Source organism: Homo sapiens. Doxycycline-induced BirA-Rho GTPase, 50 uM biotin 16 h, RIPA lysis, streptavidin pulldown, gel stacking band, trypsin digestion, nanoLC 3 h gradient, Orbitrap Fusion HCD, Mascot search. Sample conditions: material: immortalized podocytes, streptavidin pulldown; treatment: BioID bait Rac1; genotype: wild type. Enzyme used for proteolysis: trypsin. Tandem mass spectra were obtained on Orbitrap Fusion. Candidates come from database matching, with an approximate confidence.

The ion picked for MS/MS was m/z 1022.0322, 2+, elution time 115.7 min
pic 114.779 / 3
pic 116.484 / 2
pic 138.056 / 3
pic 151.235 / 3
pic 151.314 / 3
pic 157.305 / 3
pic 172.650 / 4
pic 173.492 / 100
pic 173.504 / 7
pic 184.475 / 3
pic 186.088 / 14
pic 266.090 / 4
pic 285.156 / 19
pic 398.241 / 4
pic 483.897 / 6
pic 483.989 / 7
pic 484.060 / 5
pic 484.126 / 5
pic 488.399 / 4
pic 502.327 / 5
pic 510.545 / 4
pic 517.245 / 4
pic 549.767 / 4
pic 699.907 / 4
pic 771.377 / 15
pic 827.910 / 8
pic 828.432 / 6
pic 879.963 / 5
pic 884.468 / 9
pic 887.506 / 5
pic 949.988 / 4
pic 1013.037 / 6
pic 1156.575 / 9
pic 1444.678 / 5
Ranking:
#1 GQVLFDKVC[Carboxymethyl]EHLNLLEK	fairly high
Mods: carboxymethylation on C9 | Formula: C91H147N23O28S | Precursor error: -0.4 ppm | Intensity explained: 34% | Cleavages seen: 7 of 16 | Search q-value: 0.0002 | Measured neutral mass: 2042.050 Da | Residues the ladder does not order: G1-Q2, F5-V8, C9-N13, E16-K17
Matched peaks: 285.156 -> b3, 771.377 -> b13²⁺, 186.088 -> b2, 1156.575 -> y9, 884.468 -> b15²⁺, 827.910 -> b14²⁺, 1013.037 -> precursor-H2O²⁺, 887.506 -> b8, 879.963 -> y14²⁺, 502.327 -> y4, 398.241 -> b4